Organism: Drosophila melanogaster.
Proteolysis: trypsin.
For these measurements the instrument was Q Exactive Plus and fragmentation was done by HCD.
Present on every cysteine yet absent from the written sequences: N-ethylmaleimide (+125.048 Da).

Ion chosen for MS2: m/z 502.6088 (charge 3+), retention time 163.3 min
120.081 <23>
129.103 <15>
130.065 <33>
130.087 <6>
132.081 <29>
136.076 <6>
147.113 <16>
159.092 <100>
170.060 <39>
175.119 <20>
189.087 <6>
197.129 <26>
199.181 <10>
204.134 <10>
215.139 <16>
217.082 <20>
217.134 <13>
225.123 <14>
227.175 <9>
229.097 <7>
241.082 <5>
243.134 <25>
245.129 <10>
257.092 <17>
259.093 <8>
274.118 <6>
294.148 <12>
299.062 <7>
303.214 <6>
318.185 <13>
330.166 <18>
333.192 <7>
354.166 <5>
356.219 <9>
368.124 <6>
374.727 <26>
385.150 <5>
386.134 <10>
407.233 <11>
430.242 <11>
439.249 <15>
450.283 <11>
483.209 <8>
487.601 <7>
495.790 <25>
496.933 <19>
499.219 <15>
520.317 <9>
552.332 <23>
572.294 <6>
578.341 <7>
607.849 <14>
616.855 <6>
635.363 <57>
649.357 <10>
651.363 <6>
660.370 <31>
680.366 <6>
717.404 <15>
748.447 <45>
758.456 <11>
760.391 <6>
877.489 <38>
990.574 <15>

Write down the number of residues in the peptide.
The peptide has 12 residues.

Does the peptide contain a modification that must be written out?
The answer is no.

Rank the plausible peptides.
WSELLELGQFKR
Estimated confidence: confident, 99%

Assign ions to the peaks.
120.081 (imm F); 159.092 (imm W); 175.119 (y1); 189.087 (internal SE-CO); 199.181 (internal LL-CO); 215.139 (internal EL-CO); 217.082 (internal SE); 217.134 (y3-NH3++); 225.123 (internal EL-H2O); 227.175 (internal LL); 243.134 (internal EL); 274.118 (b2); 303.214 (y2); 318.185 (y5++); 330.166 (internal SEL); 356.219 (internal ELL); 374.727 (y6++); 385.150 (b3-H2O); 430.242 (y7-H2O++); 439.249 (y7++); 450.283 (y3); 495.790 (y8++); 496.933 (parent-NH3+++); 552.332 (y9++); 578.341 (y4); 607.849 (y10-H2O++); 616.855 (y10++); 635.363 (y5); 651.363 (y11-H2O++); 660.370 (y11++); 748.447 (y6); 877.489 (y7); 990.574 (y8)

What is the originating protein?
Kismet, isoform C (kis, B7Z002), residues 2714 to 2725.

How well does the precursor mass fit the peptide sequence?
Since the calculated m/z is 502.6085, the error works out to +0.5 ppm.